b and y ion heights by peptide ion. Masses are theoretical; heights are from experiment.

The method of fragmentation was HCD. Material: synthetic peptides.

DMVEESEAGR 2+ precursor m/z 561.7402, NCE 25
  [777.34, 100.0%] y7+
  [247.07, 72.0%] b2+
  [876.41, 50.0%] y8+
  [648.29, 44.0%] y6+
  [519.25, 27.0%] y5+
  [346.14, 24.0%] b3+
  [438.71, 22.0%] y8++
  [475.19, 8.0%] b4+
  [303.18, 7.0%] y3+
  [432.22, 7.0%] y4+
  [232.14, 5.0%] y2+
  [604.23, 3.0%] b5+
  [504.23, 2.0%] y9++
  [389.17, 1.0%] y7++

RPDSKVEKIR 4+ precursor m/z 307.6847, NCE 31
  [288.20, 100.0%] y2+
  [369.19, 86.0%] b3+
  [175.12, 73.0%] y1+
  [545.34, 59.0%] y4+
  [416.30, 50.0%] y3+
  [644.41, 38.0%] y5+
  [287.18, 28.0%] y7+++
  [322.71, 26.0%] y5++
  [254.16, 23.0%] b2+
  [386.76, 19.0%] y6++
  [584.32, 12.0%] b5+
  [456.22, 10.0%] b4+
  [430.27, 7.0%] y7++
  [342.20, 5.0%] b6++
  [144.61, 4.0%] y2++
  [487.79, 4.0%] y8++
  [273.17, 3.0%] y4++
  [208.65, 2.0%] y3++
  [292.66, 2.0%] b5++
  [406.72, 2.0%] b7++
  [683.38, 2.0%] b6+
  [772.50, 2.0%] y6+
  [812.43, 2.0%] b7+
  [859.54, 2.0%] y7+
  [127.58, 1.0%] b2++

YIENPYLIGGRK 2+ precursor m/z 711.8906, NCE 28
  [903.54, 100.0%] y8+
  [1146.63, 55.0%] y10+
  [573.82, 44.0%] y10++
  [277.15, 42.0%] b2+
  [1017.58, 37.0%] y9+
  [417.26, 35.0%] y4+
  [509.30, 25.0%] y9++
  [406.20, 23.0%] b3+
  [530.34, 23.0%] y5+
  [452.27, 19.0%] y8++
  [643.42, 16.0%] y6+
  [520.24, 15.0%] b4+
  [630.36, 12.0%] y11++
  [806.49, 11.0%] y7+
  [893.44, 5.0%] b7+
  [147.11, 4.0%] y1+
  [617.29, 4.0%] b5+
  [360.24, 3.0%] y3+
  [780.36, 3.0%] b6+
  [638.84, 2.0%] b11++
  [1006.52, 2.0%] b8+
  [1259.71, 1.0%] y11+

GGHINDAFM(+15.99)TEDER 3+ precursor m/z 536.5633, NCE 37
  [304.16, 100.0%] y2+
  [649.28, 48.0%] y5+
  [252.11, 38.0%] b3+
  [665.30, 37.0%] b7+
  [175.12, 22.0%] y1+
  [419.19, 22.0%] y3+
  [548.23, 21.0%] y4+
  [594.26, 21.0%] b6+
  [365.19, 15.0%] b4+
  [812.37, 14.0%] b8+
  [796.31, 10.0%] y6+
  [479.24, 7.0%] b5+
  [297.64, 3.0%] b6++
  [333.15, 3.0%] b7++
  [325.14, 2.0%] y5++
  [943.38, 1.0%] y7+

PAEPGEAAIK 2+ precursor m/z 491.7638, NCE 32
  [685.39, 100.0%] y7+
  [169.10, 74.0%] b2+
  [298.14, 39.0%] b3+
  [885.47, 29.0%] y9+
  [147.11, 23.0%] y1+
  [814.43, 19.0%] y8+
  [402.27, 13.0%] y4+
  [260.20, 11.0%] y2+
  [588.34, 11.0%] y6+
  [331.23, 10.0%] y3+
  [723.33, 8.0%] b8+
  [343.20, 6.0%] y7++
  [581.26, 6.0%] b6+
  [652.29, 6.0%] b7+
  [531.31, 2.0%] y5+

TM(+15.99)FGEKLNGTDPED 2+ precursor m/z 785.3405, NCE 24
  [360.14, 100.0%] y3+
  [1210.54, 54.0%] b11+
  [249.09, 25.0%] b2+
  [1321.59, 22.0%] y12+
  [718.82, 14.0%] b13++
  [475.17, 13.0%] y4+
  [1174.52, 10.0%] y11+
  [605.77, 9.0%] b11++
  [937.44, 9.0%] b8+
  [823.40, 8.0%] b7+
  [1095.51, 8.0%] b10+
  [396.16, 7.0%] b3+
  [710.32, 7.0%] b6+
  [633.24, 4.0%] y6+
  [747.28, 4.0%] y7+
  [988.46, 4.0%] y9+
  [263.09, 3.0%] y2+
  [582.22, 3.0%] b5+
  [654.30, 3.0%] b12++
  [134.04, 2.0%] y1+
  [661.30, 2.0%] y12++
  [860.36, 2.0%] y8+
  [994.47, 2.0%] b9+

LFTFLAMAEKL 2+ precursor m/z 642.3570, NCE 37
  [261.16, 100.0%] b2+
  [260.20, 84.0%] y2+
  [362.21, 74.0%] b3+
  [662.35, 57.0%] y6+
  [460.28, 42.0%] y4+
  [591.32, 39.0%] y5+
  [775.44, 38.0%] y7+
  [1023.55, 37.0%] y9+
  [389.24, 25.0%] y3+
  [922.51, 23.0%] y8+
  [509.28, 6.0%] b4+
  [576.81, 6.0%] b10++
  [388.22, 5.0%] y7++
  [1170.62, 5.0%] y10+
  [132.10, 4.0%] y1+
  [1152.61, 3.0%] b10+

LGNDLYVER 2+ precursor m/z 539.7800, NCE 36
  [566.29, 100.0%] y4+
  [965.47, 94.0%] y8+
  [679.38, 74.0%] y5+
  [175.12, 41.0%] y1+
  [403.23, 38.0%] y3+
  [794.40, 37.0%] y6+
  [908.45, 31.0%] y7+
  [171.11, 21.0%] b2+
  [304.16, 19.0%] y2+
  [400.18, 16.0%] b4+
  [285.16, 9.0%] b3+

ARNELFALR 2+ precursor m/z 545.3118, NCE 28
  [175.12, 100.0%] y1+
  [862.48, 37.0%] y7+
  [915.50, 37.0%] b8+
  [619.39, 33.0%] y5+
  [802.42, 31.0%] b7+
  [471.23, 22.0%] b4+
  [506.31, 21.0%] y4+
  [228.15, 19.0%] b2+
  [731.38, 15.0%] b6+
  [359.24, 13.0%] y3+
  [584.32, 11.0%] b5+
  [748.44, 9.0%] y6+
  [288.20, 7.0%] y2+
  [509.79, 6.0%] y8++
  [366.20, 4.0%] b6++
  [401.71, 4.0%] b7++
  [458.26, 3.0%] b8++
  [342.19, 2.0%] b3+

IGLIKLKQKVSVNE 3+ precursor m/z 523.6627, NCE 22
  [728.45, 100.0%] y13++
  [711.46, 65.0%] b13++
  [148.06, 64.0%] y1+
  [699.94, 32.0%] y12++
  [654.44, 27.0%] b12++
  [171.11, 25.0%] b2+
  [262.10, 22.0%] y2+
  [643.40, 20.0%] y11++
  [284.20, 10.0%] b3+
  [586.85, 8.0%] y10++
  [561.39, 5.0%] b10++
  [383.78, 4.0%] b7++
  [402.22, 4.0%] y7++
  [511.86, 3.0%] b9++
  [397.28, 2.0%] b4+
  [447.81, 2.0%] b8++
  [448.20, 2.0%] y4+
  [522.81, 2.0%] y9++
  [604.91, 2.0%] b11++
  [675.37, 2.0%] y6+
  [766.55, 2.0%] b7+
  [803.43, 2.0%] y7+
  [466.26, 1.0%] y8++
  [638.46, 1.0%] b6+